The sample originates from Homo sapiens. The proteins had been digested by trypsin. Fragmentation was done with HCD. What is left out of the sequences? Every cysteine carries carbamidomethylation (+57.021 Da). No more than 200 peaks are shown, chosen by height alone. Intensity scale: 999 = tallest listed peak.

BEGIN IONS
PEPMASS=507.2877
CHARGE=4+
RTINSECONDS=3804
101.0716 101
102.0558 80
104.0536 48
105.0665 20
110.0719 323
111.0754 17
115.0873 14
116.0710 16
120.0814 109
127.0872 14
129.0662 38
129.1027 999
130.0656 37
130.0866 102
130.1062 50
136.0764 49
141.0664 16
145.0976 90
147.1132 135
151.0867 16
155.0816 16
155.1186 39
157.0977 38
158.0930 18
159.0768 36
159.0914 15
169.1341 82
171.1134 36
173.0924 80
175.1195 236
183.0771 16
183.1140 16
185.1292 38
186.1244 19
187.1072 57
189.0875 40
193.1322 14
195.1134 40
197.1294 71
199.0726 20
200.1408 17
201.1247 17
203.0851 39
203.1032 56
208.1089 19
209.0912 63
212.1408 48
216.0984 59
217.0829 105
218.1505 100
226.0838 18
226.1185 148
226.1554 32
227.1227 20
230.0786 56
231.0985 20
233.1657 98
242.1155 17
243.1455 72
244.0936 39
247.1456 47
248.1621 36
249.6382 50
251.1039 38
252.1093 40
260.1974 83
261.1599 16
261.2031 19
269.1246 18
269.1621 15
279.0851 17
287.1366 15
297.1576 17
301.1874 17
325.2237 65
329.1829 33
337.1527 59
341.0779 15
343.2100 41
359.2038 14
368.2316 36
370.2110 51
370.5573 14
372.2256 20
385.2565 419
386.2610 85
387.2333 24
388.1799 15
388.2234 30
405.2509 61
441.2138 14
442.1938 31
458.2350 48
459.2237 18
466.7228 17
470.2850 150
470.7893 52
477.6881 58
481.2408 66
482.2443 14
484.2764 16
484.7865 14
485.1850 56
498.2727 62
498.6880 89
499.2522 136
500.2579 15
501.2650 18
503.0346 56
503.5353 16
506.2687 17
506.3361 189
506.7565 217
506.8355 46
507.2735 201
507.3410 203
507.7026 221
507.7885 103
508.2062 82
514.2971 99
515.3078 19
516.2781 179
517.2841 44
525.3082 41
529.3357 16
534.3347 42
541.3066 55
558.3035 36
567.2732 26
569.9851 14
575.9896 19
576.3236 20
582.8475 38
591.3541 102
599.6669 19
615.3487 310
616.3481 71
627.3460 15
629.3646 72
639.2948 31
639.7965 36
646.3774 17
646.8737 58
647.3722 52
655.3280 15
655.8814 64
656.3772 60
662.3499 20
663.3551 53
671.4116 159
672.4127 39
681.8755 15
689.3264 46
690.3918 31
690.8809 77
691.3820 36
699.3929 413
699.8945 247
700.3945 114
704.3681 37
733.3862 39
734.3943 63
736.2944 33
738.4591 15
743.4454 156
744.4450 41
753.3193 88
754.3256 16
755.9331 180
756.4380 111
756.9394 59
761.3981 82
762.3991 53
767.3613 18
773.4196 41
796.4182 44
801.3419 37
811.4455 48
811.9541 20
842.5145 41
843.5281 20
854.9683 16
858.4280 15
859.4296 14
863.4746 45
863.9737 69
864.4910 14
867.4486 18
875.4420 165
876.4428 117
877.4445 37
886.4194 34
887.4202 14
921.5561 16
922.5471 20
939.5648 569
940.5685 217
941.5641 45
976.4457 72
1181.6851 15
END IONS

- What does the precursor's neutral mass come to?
  The expression (m/z − 1.00728) × 4 evaluates to 2025.122 Da.

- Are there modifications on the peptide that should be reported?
  Modifications to report: none.

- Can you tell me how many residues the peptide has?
  Length: 18 residues.

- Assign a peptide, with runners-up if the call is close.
  KTASQLSENKPVKTEPLR (confident)

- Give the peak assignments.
  101.07 Imm-Q; 102.06 Imm-E; 141.07 int. AS-H2O; 145.10 int. TA-CO; 155.08 int. TA-H2O; 158.09 y1-NH3+; 159.08 int. AS; 169.13 int. PV-CO; 173.09 int. TA; 175.12 y1+; 183.11 int. LS-H2O; 189.09 int. SE-CO; 193.13 y3++; 197.13 int. PV; 199.07 int. SE-H2O; 201.12 int. LS; 203.10 int. TE-CO; 212.14 b2-H2O+; 216.10 int. SQ; 217.08 int. SE; 226.08 int. EN-H2O; 226.16 int. KP; 231.10 int. TE; 243.15 int. NK; 244.09 int. EN; 249.64 b5-H2O++; 269.12 int. ASQ-H2O; 287.14 int. ASQ; 301.19 b3+; 325.22 int. KPV; 329.18 int. SQL; 368.23 y3-NH3+; 370.21 b4-H2O+; 372.23 y6++; 385.26 y3+; 386.26 y3+ isotope; 388.22 b4+; 459.22 int. SENK; 470.29 y8++; 470.79 y8++ isotope; 498.27 b5-H2O+; 499.25 b5-NH3+; 500.26 b5-NH3+ isotope; 503.03 precursor-NH3++++; 514.30 y4+; 516.28 b5+; 517.28 b5+ isotope; 534.33 y9++; 575.99 y15+++; 576.32 y15+++ isotope; 582.85 y10-NH3++; 591.35 y10++; 599.67 y16+++; 615.35 y5+; 616.35 y5+ isotope; 629.36 b6+; 646.87 y11-H2O++; 647.37 y11-H2O++ isotope; 655.88 y11++; 656.38 y11++ isotope; 690.39 y12-H2O++; 690.88 y12-NH3++; 691.38 y12-NH3++ isotope; 699.39 y12++; 699.89 y12++ isotope; 700.39 y12++ 2nd isotope; 743.45 y6+; 744.45 y6+ isotope; 755.93 y13++; 756.44 y13++ isotope; 756.94 y13++ 2nd isotope; 811.45 y14-NH3++; 811.95 y14-NH3++ isotope; 842.51 y7+; 854.97 y15-NH3++; 863.47 y15++; 863.97 y15++ isotope; 921.56 y8-H2O+; 922.55 y8-NH3+; 939.56 y8+; 940.57 y8+ isotope; 941.56 y8+ 2nd isotope

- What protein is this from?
  NK-tumor recognition protein (NKTR, P30414), residues 569 to 586.

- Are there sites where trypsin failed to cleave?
  2 left uncut: after K1 and K13.

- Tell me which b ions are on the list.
  b3, b4, b5 and b6.